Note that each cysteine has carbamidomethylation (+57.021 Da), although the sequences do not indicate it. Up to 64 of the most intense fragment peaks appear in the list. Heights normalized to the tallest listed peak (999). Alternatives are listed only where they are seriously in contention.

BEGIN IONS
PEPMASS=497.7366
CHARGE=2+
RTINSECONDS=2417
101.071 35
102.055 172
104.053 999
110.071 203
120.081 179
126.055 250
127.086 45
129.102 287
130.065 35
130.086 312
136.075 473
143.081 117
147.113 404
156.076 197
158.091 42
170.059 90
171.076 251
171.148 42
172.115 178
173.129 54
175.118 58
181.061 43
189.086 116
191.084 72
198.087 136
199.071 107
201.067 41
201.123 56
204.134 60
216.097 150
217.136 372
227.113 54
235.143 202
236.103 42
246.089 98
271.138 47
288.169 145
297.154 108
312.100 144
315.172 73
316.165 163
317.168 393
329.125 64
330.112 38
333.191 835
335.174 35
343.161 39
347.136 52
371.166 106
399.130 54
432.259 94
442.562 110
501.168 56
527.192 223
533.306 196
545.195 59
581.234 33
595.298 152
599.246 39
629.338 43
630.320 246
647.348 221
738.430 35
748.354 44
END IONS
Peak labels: a1 (102.055), M immonium (104.053), y1-H2O (129.102), y1-NH3 (130.086), y1 (147.113), internal TV-CO (173.129), a2 (189.086), internal NT-H2O (198.087), b2-H2O (199.071), internal TV (201.123), internal NT (216.097), internal MN (246.089), y5-H2O²⁺ (315.172), y2-NH3 (316.165), internal MNT-H2O (329.125), b3-H2O (330.112), y2 (333.191), internal MNT (347.136), y3 (432.259), y4 (533.306), b5-H2O (545.195), y5-H2O (629.338), y5-NH3 (630.320), y5 (647.348)
Proposed sequence: ESMNTVWK
Estimated confidence: 99%
Modifications: none
Formula: C43H67N11O14S
Monoisotopic mass: 993.4590 Da
Precursor mass error: -0.3 ppm
Backbone bonds with an ion: 5 of 7
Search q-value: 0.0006
Source protein: DUF5640 domain-containing protein (HMPREF9195_00540, A0AA87TFS2)
Order not shown by the fragments: E1-M3

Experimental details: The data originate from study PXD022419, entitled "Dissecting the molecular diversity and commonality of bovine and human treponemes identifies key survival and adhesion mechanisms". Sample conditions: material: cell pellet. The digestion used trypsin. Data acquired on Q Exactive.